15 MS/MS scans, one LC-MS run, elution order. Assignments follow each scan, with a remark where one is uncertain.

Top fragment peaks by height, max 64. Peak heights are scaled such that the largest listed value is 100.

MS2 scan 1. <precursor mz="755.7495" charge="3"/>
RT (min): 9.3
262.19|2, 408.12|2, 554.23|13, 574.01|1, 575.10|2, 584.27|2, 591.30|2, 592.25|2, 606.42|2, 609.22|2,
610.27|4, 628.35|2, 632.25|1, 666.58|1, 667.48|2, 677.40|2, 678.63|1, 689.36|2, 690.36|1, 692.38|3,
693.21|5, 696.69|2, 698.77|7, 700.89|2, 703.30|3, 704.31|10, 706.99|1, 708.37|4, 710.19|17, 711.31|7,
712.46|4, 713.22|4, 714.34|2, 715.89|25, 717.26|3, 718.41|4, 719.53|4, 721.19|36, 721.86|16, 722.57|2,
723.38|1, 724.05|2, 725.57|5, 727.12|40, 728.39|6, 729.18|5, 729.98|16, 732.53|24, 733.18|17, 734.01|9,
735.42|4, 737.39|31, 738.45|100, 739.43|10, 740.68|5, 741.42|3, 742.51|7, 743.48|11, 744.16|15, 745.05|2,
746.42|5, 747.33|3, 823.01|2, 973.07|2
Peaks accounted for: nothing assigned
Possible peptides: no reliable match
Measured neutral mass: 2264.227 Da

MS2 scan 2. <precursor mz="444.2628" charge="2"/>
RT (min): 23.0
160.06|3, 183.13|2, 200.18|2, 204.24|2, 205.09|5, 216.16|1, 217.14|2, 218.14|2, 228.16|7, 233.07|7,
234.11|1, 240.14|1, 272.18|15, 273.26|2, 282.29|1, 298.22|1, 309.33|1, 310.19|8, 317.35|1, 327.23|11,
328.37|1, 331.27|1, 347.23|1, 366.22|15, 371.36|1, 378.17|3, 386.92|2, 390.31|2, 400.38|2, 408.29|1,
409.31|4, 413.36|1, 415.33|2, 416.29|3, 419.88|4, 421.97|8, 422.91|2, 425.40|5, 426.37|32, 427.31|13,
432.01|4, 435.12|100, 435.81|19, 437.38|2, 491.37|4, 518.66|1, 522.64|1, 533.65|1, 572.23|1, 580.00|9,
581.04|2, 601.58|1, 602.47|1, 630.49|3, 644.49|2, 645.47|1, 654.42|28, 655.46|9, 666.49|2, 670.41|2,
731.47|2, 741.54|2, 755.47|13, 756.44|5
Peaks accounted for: nothing assigned
Possible peptides: no confident match
Measured neutral mass: 886.511 Da

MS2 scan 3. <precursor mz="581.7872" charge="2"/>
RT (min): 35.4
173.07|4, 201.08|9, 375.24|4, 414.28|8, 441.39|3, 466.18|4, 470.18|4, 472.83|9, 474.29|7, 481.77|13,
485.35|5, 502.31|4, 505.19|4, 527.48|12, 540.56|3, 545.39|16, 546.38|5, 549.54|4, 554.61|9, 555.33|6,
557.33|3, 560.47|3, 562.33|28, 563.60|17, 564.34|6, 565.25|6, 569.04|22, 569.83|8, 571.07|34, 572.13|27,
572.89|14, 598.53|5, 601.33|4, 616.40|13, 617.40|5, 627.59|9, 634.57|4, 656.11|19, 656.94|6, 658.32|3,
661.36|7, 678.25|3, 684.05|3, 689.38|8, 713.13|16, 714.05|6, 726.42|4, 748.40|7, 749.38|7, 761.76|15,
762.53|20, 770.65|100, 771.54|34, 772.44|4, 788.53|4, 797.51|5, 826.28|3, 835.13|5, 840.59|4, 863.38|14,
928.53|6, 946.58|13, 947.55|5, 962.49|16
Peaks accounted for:
505.19  y4
562.33  y5 +G
661.36  y6 +V
748.40  y7 +S
863.38  y8 +D
962.49  y9 +V
481.77  y9++
201.08  b2 +SI
502.31  b5 +VDS
601.33  b6 +V
658.32  b7 +G
472.83  y9-H2O++
173.07  a2
474.29  a5
Possible peptides:
- SIVDSVGNTDR - 95%
Mods: none | Backbone bonds with an ion: 6 of 10 | Protein match: P-type Cu(+) transporter (SAMN02745229_03361, A0A1M6CMG8) | Measured neutral mass: 1161.560 Da

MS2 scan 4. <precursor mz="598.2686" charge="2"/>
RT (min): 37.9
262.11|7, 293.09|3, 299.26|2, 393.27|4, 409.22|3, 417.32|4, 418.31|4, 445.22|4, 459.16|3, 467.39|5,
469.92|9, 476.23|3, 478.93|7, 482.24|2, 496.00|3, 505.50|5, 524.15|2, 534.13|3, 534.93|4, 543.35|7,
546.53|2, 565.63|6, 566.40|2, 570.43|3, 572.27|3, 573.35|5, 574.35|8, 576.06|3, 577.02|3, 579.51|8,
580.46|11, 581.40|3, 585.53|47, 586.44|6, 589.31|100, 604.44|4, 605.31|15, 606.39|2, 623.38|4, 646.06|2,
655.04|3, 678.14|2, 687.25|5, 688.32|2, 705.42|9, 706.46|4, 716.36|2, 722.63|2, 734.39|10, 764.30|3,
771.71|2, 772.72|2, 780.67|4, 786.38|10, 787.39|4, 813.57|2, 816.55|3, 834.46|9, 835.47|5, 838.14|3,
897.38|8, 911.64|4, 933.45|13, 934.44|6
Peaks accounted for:
262.11  y2 +DK
393.27  y3 +M
605.31  y5 +PD
734.39  y6 +E
897.38  y7 +Y
299.26  b3 +QGL
934.44  b8
716.36  y6-H2O
445.22  b4-NH3
573.35  b5-H2O
574.35  b5-NH3
786.38  b7-NH3
589.31  precursor-H2O++
606.39  y5 13C
787.39  b7-NH3 13C
Possible peptides:
- QGLYEPDMDK - 98%
Mods: none | Backbone bonds with an ion: 5 of 9 | Protein match: PmbA protein (SAMN02745229_01035, A0A1M5WJE8) | Measured neutral mass: 1194.523 Da

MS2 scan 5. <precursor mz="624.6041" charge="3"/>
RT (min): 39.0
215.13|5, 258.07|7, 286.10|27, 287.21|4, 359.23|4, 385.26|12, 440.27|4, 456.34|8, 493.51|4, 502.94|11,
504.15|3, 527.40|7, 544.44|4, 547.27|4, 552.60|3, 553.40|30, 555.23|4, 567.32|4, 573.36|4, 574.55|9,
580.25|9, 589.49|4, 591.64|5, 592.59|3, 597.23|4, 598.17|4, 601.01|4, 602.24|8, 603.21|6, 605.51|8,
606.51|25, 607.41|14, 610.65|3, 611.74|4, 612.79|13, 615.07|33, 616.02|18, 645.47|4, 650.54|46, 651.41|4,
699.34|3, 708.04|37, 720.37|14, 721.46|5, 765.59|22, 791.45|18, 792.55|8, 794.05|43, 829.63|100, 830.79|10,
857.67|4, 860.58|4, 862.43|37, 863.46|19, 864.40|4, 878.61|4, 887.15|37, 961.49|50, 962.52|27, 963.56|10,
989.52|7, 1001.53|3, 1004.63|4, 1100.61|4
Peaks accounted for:
645.47  y5
544.44  y9++
602.24  y10++ +D
650.54  y11++ +P
708.04  y12++ +D
765.59  y13++ +D
794.05  y14++ +G
829.63  y15++ +A
553.40  y15+++
887.15  y16++ +D
215.13  b2 +VD
286.10  b3 +A
573.36  b6 +GDD
440.27  b5-H2O
555.23  b6-H2O
605.51  b12-H2O++
Possible peptides:
- VDAGDDPDNNTLMMHAR - 99%
Mods: none | Backbone bonds with an ion: 9 of 16 | Protein match: Lysophospholipase L1 (SAMN02745229_00744, A0A1M5UU96) | Measured neutral mass: 1870.790 Da

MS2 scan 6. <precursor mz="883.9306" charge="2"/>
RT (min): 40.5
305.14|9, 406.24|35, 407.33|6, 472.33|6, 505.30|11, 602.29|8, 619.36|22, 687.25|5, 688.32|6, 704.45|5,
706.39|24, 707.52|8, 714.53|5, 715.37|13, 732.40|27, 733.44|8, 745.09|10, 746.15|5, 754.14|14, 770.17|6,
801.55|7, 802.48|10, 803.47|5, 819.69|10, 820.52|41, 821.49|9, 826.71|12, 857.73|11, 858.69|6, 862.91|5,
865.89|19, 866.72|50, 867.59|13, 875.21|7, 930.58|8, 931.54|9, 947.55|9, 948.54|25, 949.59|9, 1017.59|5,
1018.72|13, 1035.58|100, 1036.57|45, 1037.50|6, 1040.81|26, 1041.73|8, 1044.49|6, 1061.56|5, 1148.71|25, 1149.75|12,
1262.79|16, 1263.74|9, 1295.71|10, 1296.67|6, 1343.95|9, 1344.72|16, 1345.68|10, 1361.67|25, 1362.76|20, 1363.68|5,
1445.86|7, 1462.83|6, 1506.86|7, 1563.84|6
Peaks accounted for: nothing assigned
Possible peptides: none found
Measured neutral mass: 1765.847 Da

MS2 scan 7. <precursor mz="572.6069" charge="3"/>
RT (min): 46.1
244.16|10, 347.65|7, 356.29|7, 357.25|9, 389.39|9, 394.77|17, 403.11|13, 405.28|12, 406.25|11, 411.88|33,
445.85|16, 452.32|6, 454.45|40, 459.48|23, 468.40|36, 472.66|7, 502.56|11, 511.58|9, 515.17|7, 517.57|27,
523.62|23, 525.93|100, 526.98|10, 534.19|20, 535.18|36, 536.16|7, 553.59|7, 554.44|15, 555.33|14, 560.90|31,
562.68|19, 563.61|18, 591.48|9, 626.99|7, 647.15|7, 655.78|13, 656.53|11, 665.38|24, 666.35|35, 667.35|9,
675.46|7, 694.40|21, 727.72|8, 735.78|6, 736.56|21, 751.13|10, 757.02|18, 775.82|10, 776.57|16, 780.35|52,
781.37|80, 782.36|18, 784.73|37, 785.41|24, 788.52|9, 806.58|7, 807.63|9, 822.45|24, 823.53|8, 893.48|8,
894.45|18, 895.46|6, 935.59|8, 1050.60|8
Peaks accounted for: nothing assigned
Possible peptides: no confident match
Measured neutral mass: 1714.799 Da

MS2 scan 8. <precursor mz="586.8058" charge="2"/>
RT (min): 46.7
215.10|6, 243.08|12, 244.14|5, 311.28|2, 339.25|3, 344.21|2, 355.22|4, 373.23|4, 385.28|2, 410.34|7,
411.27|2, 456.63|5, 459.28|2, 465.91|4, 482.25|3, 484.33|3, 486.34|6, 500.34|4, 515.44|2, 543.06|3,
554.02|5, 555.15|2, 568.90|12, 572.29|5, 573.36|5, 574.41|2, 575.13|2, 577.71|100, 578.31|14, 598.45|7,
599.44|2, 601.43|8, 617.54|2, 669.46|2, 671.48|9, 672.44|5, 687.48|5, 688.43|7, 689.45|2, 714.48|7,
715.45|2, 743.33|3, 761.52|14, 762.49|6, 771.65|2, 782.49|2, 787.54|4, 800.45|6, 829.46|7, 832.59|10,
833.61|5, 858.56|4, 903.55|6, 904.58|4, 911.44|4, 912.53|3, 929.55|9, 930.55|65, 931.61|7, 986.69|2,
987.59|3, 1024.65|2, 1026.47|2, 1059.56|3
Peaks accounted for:
373.23  y3 +EPK
486.34  y4 +I
601.43  y5 +D
714.48  y6 +I
459.28  b4
572.29  b5 +I
687.48  b6 +D
800.45  b7 +I
929.55  b8 +E
355.22  y3-H2O
669.46  b6-H2O
782.49  b7-H2O
911.44  b8-H2O
577.71  precursor-H2O++
715.45  y6 13C
912.53  b8-H2O 13C
Possible peptides:
- EETVIDIEPK - 90%
Mods: none | Backbone bonds with an ion: 5 of 9 | Protein match: Methionine--tRNA ligase (metG, C6LLU4) | Measured neutral mass: 1171.597 Da

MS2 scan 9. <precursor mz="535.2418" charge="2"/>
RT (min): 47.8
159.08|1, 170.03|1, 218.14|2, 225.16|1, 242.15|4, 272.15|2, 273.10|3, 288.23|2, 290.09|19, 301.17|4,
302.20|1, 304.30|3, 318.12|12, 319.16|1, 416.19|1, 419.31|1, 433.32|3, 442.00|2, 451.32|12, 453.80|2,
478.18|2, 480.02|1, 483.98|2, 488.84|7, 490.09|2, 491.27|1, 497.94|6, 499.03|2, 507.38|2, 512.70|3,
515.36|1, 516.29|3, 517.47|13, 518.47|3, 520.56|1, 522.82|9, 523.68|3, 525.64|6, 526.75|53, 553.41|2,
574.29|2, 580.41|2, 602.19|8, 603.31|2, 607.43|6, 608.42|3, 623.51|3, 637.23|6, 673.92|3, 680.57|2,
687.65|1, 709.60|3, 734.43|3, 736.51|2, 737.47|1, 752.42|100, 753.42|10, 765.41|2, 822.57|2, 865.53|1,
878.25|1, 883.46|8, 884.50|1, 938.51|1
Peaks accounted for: nothing assigned
Possible peptides: no reliable match
Measured neutral mass: 1068.469 Da

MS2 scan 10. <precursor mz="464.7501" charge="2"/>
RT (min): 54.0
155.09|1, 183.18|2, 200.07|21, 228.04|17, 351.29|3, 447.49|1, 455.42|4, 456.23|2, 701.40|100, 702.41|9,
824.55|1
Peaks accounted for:
701.40  y5
351.29  y5++
228.04  b2 +NI
455.42  b4-NH3
200.07  a2
456.23  b4-NH3 13C
702.41  y5 13C
Possible peptides:
- NIPFYFK - 55%
Measured neutral mass: 927.486 Da

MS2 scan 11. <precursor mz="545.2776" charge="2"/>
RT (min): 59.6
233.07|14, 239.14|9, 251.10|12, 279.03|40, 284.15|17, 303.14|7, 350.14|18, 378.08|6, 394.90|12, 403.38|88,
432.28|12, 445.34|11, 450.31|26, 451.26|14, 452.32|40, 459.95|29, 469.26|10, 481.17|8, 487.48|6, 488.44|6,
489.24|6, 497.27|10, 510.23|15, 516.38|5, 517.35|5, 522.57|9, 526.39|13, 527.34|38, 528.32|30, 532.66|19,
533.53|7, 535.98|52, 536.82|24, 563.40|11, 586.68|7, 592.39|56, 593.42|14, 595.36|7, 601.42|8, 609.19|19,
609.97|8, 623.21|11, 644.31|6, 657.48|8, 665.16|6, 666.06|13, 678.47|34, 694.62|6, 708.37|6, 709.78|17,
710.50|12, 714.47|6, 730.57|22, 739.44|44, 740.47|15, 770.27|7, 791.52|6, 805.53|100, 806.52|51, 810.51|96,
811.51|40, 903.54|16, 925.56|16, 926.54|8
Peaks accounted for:
303.14  y2 +QR
450.31  y3 +F
563.40  y4 +L
678.47  y5 +D
806.52  y6 +Q
903.54  y7 +P
452.32  y7++
284.15  b2 +WP
527.34  b4 +QD
432.28  y3-H2O
510.23  b4-NH3
Possible peptides:
- WPQDLFQR - 95%
Mods: none | Backbone bonds with an ion: 6 of 7 | Protein match: Alpha-1,4 glucan phosphorylase (SAMN02745229_03087, A0A1M6B4F3) | Measured neutral mass: 1088.541 Da

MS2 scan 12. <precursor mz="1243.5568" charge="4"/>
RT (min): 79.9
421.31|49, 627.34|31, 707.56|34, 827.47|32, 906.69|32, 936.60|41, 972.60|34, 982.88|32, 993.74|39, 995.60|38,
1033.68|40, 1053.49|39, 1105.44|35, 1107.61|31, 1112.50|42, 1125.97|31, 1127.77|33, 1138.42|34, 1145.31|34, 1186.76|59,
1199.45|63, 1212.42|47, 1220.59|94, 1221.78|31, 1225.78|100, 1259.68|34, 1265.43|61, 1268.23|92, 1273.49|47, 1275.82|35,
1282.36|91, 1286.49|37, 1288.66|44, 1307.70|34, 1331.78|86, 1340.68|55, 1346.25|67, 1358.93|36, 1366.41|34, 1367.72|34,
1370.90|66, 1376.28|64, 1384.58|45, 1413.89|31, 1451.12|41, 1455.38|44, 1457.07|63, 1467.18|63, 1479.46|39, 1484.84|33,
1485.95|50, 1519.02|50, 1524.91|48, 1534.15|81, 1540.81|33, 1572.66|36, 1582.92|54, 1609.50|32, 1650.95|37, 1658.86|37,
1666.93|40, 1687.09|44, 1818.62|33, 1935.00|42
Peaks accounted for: nothing assigned
Possible peptides: no confident match
Measured neutral mass: 4970.198 Da

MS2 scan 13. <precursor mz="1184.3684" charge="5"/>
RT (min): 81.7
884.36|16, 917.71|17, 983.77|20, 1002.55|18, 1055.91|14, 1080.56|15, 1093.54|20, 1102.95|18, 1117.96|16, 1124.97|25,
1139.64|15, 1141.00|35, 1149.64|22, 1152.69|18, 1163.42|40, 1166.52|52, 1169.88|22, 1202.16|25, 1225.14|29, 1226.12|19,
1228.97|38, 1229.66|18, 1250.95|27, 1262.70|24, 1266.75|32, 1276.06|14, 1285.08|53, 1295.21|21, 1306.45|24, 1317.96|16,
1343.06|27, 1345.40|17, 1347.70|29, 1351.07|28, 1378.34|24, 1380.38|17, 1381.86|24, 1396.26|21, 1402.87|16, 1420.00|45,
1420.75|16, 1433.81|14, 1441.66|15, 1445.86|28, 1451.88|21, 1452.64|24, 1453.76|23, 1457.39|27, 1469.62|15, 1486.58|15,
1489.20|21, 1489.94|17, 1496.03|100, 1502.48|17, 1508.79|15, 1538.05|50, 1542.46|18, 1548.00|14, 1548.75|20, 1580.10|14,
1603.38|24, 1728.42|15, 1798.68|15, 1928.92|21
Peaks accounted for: nothing assigned
Possible peptides: no reliable match
Measured neutral mass: 5916.806 Da

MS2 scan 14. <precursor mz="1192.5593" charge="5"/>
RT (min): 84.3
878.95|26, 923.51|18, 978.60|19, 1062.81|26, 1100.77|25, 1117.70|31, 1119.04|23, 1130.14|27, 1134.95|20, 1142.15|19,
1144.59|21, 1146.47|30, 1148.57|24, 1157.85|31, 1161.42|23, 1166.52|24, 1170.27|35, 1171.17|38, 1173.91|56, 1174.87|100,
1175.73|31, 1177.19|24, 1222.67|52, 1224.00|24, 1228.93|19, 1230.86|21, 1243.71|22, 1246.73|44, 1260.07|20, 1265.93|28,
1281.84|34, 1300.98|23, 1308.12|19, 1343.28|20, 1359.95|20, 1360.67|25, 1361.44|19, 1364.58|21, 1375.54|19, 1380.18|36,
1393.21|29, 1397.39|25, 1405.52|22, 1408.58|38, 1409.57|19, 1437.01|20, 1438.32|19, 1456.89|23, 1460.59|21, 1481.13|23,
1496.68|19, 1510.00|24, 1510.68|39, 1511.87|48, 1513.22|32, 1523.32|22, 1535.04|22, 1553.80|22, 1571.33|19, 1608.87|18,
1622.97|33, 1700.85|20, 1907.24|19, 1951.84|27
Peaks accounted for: nothing assigned
Possible peptides: no peptide assigned
Measured neutral mass: 5957.760 Da

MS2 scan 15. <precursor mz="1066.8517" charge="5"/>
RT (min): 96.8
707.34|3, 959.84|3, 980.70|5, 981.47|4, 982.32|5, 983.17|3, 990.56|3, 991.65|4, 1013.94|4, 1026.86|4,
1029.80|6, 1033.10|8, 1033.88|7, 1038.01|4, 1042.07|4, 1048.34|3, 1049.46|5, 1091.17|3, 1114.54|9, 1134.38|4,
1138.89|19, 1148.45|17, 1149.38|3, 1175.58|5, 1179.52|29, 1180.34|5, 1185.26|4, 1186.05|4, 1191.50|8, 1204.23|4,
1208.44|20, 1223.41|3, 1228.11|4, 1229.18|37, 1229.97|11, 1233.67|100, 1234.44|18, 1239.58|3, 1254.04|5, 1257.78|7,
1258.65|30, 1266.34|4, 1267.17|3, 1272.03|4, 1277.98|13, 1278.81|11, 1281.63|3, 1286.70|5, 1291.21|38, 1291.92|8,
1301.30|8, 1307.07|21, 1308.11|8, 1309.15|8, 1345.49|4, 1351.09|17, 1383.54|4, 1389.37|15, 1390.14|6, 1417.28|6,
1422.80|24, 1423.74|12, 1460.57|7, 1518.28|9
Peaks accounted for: nothing assigned
Possible peptides: no reliable match
Measured neutral mass: 5329.222 Da

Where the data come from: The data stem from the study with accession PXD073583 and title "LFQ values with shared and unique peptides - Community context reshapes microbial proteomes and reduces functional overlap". Sample details: medium: YCFA medium. The proteins were cleaved with trypsin. Fragmentation used: CID. Fragments were measured at unit resolution, so match them within 0.5 m/z.